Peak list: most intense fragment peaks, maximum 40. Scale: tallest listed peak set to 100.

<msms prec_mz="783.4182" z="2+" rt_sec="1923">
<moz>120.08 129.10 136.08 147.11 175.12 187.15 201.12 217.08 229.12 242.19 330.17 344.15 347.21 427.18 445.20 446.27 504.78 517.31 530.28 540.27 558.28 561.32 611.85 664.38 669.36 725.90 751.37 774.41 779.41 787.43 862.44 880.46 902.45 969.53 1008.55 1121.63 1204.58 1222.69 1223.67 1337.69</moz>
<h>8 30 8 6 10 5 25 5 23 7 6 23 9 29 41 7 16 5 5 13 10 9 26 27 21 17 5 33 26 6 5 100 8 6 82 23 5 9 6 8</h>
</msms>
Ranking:
- DLDTLKTDFAVATR - 0.99
Modifications: none
Chemical formula: C68H112N18O24
Calculated monoisotopic mass: 1564.8097 Da
Share of listed intensity explained: 88%
Bonds covered: 12 of 13
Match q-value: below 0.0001
Stretches of unproven order: A12-T13
Labelled peaks: y1 175.12, y3 347.21, y4 446.27, y5 517.31, y6 664.38, y7 779.41, y8 880.46, y9 1008.55, y9(2+) 504.78, y10 1121.63, y10(2+) 561.32, y11 1222.69, y11(2+) 611.85, y12(2+) 669.36, y13(2+) 725.90, b2 229.12, b3 344.15, b4 445.20, b5 558.28, b7 787.43, b8 902.45, b4-18 427.18, b5-18 540.27, a2 201.12, a5 530.28, parent-18(2+) 774.41, int(DT) 217.08, int(LK) 242.19, int(LDT) 330.17, immonium F 120.08

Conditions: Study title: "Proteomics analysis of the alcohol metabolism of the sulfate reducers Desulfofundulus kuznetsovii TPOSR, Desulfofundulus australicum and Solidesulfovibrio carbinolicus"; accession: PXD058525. Recorded for this sample: material: cells; genotype: wild type; treatment: electron donor: methanol; dose: 20 mM; medium: sulfate basal medium with cobalt and vitamin B12; time: mid-exponential phase. Peptides were produced with trypsin as the protease. Acquired on Orbitrap Exploris 480 with HCD.